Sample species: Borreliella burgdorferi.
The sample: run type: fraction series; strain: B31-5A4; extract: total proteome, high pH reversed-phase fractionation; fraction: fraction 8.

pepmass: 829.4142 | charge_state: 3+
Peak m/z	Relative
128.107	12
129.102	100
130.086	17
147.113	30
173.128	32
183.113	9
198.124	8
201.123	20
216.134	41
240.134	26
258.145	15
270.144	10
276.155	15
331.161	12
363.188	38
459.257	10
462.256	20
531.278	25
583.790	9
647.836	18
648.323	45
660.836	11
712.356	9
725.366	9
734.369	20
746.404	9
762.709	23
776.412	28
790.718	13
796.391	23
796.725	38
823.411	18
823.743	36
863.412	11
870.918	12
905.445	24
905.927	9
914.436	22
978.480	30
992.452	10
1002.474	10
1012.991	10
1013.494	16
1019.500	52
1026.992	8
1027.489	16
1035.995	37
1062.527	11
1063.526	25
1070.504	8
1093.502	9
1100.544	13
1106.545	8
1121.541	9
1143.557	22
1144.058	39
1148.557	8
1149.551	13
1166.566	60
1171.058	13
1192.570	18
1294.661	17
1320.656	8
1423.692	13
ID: no reliable match